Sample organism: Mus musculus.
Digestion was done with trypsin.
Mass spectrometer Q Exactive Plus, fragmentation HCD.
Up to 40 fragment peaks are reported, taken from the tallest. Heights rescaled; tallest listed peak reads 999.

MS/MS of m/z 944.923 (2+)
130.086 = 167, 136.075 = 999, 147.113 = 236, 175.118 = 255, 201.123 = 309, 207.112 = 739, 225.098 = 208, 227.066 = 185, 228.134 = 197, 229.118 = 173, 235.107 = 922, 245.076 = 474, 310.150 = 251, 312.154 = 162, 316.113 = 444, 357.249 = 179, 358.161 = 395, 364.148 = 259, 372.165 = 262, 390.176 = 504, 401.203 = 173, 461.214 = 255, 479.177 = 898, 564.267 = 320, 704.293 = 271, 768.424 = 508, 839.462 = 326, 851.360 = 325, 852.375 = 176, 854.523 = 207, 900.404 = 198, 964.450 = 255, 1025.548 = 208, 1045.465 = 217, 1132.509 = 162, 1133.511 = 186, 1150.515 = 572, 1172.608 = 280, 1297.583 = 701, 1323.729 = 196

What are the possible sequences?
* YAEDIFGELFNEAHSF [high, 99%]

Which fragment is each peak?
Imm-Y: 136.08
int. DI-CO: 201.12
a2+: 207.11
int. HS: 225.10
int. ED-H2O: 227.07
int. DI: 229.12
b2+: 235.11
int. ED: 245.08
int. AED: 316.11
int. EDI: 358.16
b3+: 364.15
y3-H2O+: 372.17
y3+: 390.18
y4+: 461.21
b4+: 479.18
y6+: 704.29
y7+: 851.36
y8+: 964.45
y10-H2O+: 1132.51
y10-H2O+ isotope: 1133.51
y10+: 1150.52
y11+: 1297.58

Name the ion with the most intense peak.
Ion Imm-Y is the peak at m/z 136.075: the immonium ion of tyrosine.

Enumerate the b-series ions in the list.
b2, b3 and b4.